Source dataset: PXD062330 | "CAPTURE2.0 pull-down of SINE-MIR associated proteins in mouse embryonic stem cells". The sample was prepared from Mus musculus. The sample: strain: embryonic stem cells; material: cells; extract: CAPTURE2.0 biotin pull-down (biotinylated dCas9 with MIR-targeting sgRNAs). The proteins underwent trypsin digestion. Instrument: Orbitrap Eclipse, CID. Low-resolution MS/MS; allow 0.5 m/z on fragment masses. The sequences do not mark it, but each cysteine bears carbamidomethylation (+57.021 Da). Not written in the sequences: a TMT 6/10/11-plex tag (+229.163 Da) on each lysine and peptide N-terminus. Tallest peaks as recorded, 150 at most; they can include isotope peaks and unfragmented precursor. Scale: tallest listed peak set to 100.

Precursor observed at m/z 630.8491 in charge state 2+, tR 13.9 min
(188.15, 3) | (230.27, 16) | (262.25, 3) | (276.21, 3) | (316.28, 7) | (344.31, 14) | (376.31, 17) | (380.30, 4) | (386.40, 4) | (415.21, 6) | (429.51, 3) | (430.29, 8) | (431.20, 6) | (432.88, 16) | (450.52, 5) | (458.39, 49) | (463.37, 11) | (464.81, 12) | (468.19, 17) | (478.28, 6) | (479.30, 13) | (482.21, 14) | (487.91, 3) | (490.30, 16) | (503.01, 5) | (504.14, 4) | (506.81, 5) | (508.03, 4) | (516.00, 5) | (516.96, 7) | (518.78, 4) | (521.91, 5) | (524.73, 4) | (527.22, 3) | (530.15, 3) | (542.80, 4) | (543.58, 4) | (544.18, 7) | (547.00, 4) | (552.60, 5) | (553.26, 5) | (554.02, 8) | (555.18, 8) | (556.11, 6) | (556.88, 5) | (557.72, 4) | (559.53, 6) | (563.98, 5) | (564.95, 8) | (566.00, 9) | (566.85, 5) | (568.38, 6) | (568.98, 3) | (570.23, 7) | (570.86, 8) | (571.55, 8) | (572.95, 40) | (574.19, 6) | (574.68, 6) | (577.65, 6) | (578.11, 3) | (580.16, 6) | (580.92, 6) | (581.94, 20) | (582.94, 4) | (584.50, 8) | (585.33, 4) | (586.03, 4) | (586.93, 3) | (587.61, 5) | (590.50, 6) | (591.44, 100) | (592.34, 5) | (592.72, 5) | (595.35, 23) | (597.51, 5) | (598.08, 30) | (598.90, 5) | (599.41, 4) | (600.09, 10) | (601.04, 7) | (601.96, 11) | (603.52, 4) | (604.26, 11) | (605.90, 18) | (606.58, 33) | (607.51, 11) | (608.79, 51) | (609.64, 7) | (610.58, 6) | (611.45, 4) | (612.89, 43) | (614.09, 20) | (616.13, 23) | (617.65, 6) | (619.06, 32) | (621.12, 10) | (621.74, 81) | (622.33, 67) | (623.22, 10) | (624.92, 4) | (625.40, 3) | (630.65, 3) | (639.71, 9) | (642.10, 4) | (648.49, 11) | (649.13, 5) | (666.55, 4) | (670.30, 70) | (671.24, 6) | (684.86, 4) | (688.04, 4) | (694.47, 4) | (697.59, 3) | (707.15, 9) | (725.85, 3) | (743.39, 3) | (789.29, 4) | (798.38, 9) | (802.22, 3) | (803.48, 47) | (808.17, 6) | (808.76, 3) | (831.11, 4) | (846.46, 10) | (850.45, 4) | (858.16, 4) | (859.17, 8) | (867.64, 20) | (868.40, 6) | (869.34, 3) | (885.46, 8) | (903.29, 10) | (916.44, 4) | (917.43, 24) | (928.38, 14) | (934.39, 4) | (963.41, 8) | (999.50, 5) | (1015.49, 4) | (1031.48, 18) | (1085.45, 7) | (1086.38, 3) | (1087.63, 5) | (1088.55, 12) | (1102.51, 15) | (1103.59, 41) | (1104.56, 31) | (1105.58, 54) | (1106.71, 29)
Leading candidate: NNPDQSK - 95%
Modifications: only the fixed ones | Calculated monoisotopic mass: 1259.6876 Da | Precursor error: -3.1 ppm | Share of listed intensity explained: 26% | Backbone bonds with an ion: 5 of 6 | Protein: U3 small nucleolar ribonucleoprotein protein MPP10 (Mphosph10, Q810V0) | Location: 603-609
Peak annotations: a1 316.28 | b1 344.31 | y1 376.31 | a2 430.29 | b2 458.39 | y2 463.37 | y3 591.44 | y3 isotope 592.34 | precursor-H2O++ 621.74 | b4 670.30 | b4 isotope 671.24 | b5 798.38 | y5 803.48 | b6 885.46 | y6 917.43